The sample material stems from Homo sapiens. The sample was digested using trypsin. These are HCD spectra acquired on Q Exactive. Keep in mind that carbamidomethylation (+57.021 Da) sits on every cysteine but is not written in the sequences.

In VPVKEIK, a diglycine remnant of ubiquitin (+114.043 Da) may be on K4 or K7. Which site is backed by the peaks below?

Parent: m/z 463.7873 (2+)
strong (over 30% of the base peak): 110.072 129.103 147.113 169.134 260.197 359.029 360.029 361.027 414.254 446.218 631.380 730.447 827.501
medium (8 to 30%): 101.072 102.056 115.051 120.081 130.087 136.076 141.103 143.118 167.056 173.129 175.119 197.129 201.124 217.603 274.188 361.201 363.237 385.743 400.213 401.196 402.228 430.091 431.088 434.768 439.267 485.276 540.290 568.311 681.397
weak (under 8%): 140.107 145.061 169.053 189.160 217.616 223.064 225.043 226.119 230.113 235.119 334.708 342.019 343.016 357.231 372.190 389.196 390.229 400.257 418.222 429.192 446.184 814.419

Placement on K4 fits y1 at 147.113 and y2 at 260.197; placement on K7 does not. The site is K4, that is, VPVK[GG]EIK.

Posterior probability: 99%
Peak annotations: y6^2 414.254, a2 169.134, y1-H2O 129.103, y1 147.113, y6 827.501, y2 260.197, y4 631.380, y5 730.447, b2 197.129, y1-NH3 130.087, internal PVK[GG]E 568.311, internal PVK[GG]EI 681.397, internal K[GG]EI 485.276, internal PVK[GG] 439.267, immonium E 102.056